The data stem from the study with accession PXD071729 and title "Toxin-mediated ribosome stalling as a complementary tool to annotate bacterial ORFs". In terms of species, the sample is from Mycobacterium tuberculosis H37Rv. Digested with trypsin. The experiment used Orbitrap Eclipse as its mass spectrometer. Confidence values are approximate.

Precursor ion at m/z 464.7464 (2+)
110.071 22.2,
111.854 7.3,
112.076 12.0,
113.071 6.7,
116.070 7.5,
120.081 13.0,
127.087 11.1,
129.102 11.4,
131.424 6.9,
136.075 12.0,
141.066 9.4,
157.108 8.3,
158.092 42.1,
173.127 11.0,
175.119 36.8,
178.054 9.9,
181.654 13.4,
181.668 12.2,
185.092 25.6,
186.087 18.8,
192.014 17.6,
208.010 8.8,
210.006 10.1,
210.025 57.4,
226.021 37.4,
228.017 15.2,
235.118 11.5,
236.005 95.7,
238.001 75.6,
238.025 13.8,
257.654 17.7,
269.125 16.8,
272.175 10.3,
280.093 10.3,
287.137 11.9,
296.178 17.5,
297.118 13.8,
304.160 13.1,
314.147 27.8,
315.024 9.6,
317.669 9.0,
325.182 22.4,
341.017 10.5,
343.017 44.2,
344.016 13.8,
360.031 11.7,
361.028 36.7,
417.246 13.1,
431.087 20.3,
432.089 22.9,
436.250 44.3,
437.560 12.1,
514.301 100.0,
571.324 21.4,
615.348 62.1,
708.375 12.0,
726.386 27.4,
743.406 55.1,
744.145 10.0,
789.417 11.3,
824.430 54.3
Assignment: NAQTPIER
Confidence: high, 99%
Elemental formula: C38H65N13O14
Calculated mass: 927.4774 Da
Matched intensity: 32%
Backbone bonds with an ion: 6 of 7
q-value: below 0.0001
Protein match: Lipoyl synthase (lipA, P9WK91)
Residues: 17-24
Protein's organism: Mycobacterium tuberculosis
Measured neutral mass: 927.478 Da
Order taken from the database: N1-A2
Annotation: y1 +R 175.119, y2 +E 304.160, y3 +I 417.246, y4 +P 514.301, y4(2+) 257.654, y5 +T 615.348, y6 +Q 743.406, b2 +NA 186.087, b3 +Q 314.147, y1-H2O 157.108, y2-NH3 287.137, y6-NH3 726.386, b3-NH3 297.118, a2 158.092